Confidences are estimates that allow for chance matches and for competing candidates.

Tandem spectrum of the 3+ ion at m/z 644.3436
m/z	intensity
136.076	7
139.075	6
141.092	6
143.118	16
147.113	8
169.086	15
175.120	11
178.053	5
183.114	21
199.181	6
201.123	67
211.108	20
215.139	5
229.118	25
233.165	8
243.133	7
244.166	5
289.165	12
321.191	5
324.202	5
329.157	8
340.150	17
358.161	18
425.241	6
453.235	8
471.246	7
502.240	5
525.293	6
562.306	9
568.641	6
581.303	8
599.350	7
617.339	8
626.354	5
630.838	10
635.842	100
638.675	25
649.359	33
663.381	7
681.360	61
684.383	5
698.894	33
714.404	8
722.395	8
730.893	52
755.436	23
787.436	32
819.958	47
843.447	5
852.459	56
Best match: EVELVTVRHQM(+15.99)FAVTR
Match confidence: weak
Matched peaks:
175.12 → y1
201.12 → a2
211.11 → b2-H2O
215.14 → int(EL-CO)
229.12 → b2
243.13 → int(EL)
340.15 → b3-H2O
358.16 → b3
453.24 → b4-H2O
471.25 → b4
525.29 → y13 3+
581.30 → y9 2+
630.84 → y10 2+
638.68 → p-NH3 3+
649.36 → y11-CH4SO 2+
681.36 → y11 2+
698.89 → y12-CH4SO 2+
730.89 → y12 2+
755.44 → y13-CH4SO 2+
787.44 → y13 2+
843.45 → y14-NH3 2+

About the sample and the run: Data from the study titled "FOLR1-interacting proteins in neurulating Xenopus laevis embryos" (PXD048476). Biological source: Xenopus laevis. Proteolytic enzyme: trypsin. The instrument was Q Exactive.